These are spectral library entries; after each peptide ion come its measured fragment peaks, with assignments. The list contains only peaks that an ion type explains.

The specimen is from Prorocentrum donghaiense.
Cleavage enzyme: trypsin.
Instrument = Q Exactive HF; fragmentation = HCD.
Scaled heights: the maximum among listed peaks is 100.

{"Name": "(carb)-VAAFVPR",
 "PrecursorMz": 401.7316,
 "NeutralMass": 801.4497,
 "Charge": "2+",
 "mz": [115.087, 120.081, 143.081, 158.093, 175.119, 191.117, 214.118, 219.112, 255.145, 272.172, 285.156, 290.149, 371.238, 518.308, 589.344, 660.382],
 "i": [100, 30, 76, 3, 33, 4, 46, 3, 31, 23, 7, 8, 16, 37, 46, 57],
 "annotation": ["a1", "F immonium", "b1", "y1-NH3", "y1", "int AF-CO", "b2", "int AF", "y2-NH3", "y2", "b3", "int AAF", "y3", "y4", "y5", "y6"]}
Est. probability: 85%

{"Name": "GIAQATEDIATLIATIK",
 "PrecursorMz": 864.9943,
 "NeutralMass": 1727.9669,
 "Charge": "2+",
 "mz": [101.071, 129.102, 130.086, 143.118, 147.113, 155.081, 171.113, 172.106, 173.092, 185.128, 200.103, 242.149, 260.198, 268.165, 271.140, 286.174, 313.186, 346.124, 353.181, 361.244, 370.208, 399.261, 413.253, 417.160, 424.219, 432.281, 441.247, 545.366, 658.451, 735.413, 759.497, 830.534, 943.621, 1058.644, 1187.687, 1288.734, 1359.771],
 "i": [14, 8, 7, 74, 18, 8, 85, 9, 8, 6, 100, 54, 14, 19, 19, 6, 17, 8, 20, 26, 13, 8, 11, 6, 9, 48, 13, 24, 11, 10, 19, 34, 13, 21, 19, 33, 24],
 "annotation": ["Q immonium", "y1-H2O", "y1-NH3", "a2", "y1", "int AT-H2O", "b2", "int AQ-CO", "int AT", "int IA", "int AQ", "b3", "y2", "int IAT-H2O", "int AQA", "int IAT", "int IAQ", "int TED", "b4-NH3", "y3", "b4", "int IATL", "a5", "int ATED", "b5-NH3", "y4", "b5", "y5", "y6", "y14-H2O^2", "y7", "y8", "y9", "y10", "y11", "y12", "y13"]}
Est. probability: 99%

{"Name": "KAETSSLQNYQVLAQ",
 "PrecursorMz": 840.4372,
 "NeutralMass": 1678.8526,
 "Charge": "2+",
 "mz": [101.071, 130.050, 136.075, 147.076, 200.139, 201.087, 218.113, 329.181, 331.197, 391.195, 406.171, 517.266, 561.776, 604.287, 717.372, 845.433, 959.476, 1122.538, 1250.597, 1332.648, 1349.670],
 "i": [20, 35, 45, 100, 8, 19, 63, 8, 13, 6, 9, 3, 3, 5, 11, 14, 19, 10, 15, 3, 10],
 "annotation": ["Q immonium", "y1-NH3", "Y immonium", "y1", "b2", "y2-NH3", "y2", "b3", "y3", "int YQV", "int QNY", "b5", "b10^2", "b6", "b7", "b8", "b9", "b10", "b11", "b12-NH3", "b12"]}
Est. probability: 99%

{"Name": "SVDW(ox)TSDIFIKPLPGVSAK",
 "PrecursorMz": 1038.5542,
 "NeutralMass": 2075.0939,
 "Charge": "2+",
 "mz": [129.102, 130.086, 147.112, 159.112, 187.107, 218.149, 226.154, 254.149, 261.159, 286.120, 290.112, 302.134, 304.126, 305.181, 318.108, 339.239, 341.180, 401.143, 412.218, 419.154, 461.270, 463.219, 464.284, 476.211, 504.206, 506.189, 540.314, 558.323, 587.243, 605.252, 671.407, 674.278, 750.446, 768.459, 789.303, 807.313, 896.554, 902.384, 920.394, 1009.643, 1049.453, 1067.473, 1156.705, 1269.794, 1384.813, 1471.847, 1518.773, 1572.896],
 "i": [17, 8, 15, 18, 10, 10, 4, 7, 4, 6, 10, 13, 6, 29, 27, 4, 5, 8, 5, 11, 6, 4, 5, 6, 11, 7, 9, 100, 10, 11, 6, 4, 6, 87, 12, 14, 49, 11, 7, 22, 6, 8, 45, 14, 10, 18, 4, 10],
 "annotation": ["y1-H2O", "y1-NH3", "y1", "a2", "b2", "y2", "int KP", "int PGV", "int IF", "int W(ox)T-H2O", "int DW(ox)-CO", "b3", "int W(ox)T", "y3", "int DW(ox)", "int IKP", "int PGVS", "int DW(ox)T-H2O", "int PGVSA", "int DW(ox)T", "y5", "int SDIF", "int PLPGV", "a4", "b4", "int DW(ox)TS", "y6-H2O", "y6", "b5-H2O", "b5", "y7", "b6-H2O", "y8-H2O", "y8", "b7-H2O", "b7", "y9", "b8-H2O", "b8", "y10", "b9-H2O", "b9", "y11", "y12", "y13", "y14", "b13", "y15"]}
Est. probability: 90%